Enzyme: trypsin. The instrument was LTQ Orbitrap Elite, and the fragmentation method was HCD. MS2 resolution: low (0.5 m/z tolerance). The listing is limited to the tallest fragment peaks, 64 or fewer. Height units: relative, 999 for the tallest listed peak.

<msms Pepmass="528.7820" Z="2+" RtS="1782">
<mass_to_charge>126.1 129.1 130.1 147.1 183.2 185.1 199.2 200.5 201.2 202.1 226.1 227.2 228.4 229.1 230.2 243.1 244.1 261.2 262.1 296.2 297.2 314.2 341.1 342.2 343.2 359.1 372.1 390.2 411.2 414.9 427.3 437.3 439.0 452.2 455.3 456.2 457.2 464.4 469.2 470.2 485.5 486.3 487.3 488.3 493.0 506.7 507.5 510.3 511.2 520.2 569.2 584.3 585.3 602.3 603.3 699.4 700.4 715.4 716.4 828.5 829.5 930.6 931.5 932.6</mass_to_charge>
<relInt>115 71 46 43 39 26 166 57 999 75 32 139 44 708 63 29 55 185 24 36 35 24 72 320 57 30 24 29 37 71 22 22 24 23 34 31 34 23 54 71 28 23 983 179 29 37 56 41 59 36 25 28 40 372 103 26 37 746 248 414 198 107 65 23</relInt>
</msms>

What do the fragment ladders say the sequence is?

The 2+ precursor at m/z 528.7820 corresponds to a neutral mass of 1055.549 Da.

y ions, from the C-terminus, starting at water plus a proton (19.018):
y1 147.1: +128.1 = K/Q
y2 261.2: +114.1 = N
y3 390.2: +129.0 = E
y4 487.3: +97.1 = P
y5 602.3: +115.0 = D
y6 715.4: +113.1 = L/I
y7 828.5: +113.1 = L/I
Intact peptide (MH+) less the final y ion: 228.1 = a gap, perhaps D + L/I, or E + V, or M + P, or N + N

Stepping through the b ions from the N-terminus, beginning from a proton (1.007):
b2 229.1: +228.1 = a gap, perhaps D + L/I, or E + V, or M + P, or N + N
b3 342.2: +113.1 = L/I
b4 455.3: +113.1 = L/I

These singly charged ions give only part of the sequence: {228.1}LLDPEN(K/Q). Leu and Ile weigh the same, so both are written L.

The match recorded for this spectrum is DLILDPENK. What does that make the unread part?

DL weighs 228.111, for the gap of 228.1.
Calculated mass 1055.550 Da; observed 1055.549 Da.

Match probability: 0.99
Explained peaks: 147.1 -> y1, 261.2 -> y2, 390.2 -> y3, 487.3 -> y4, 602.3 -> y5, 715.4 -> y6, 828.5 -> y7, 229.1 -> b2, 342.2 -> b3, 455.3 -> b4, 129.1 -> y1-H2O, 243.1 -> y2-H2O, 469.2 -> y4-H2O, 470.2 -> y4-NH3, 584.3 -> y5-H2O, 585.3 -> y5-NH3, 437.3 -> b4-H2O, 201.2 -> a2, 314.2 -> a3, 427.3 -> a4, 488.3 -> y4+i, 603.3 -> y5+i, 716.4 -> y6+i, 829.5 -> y7+i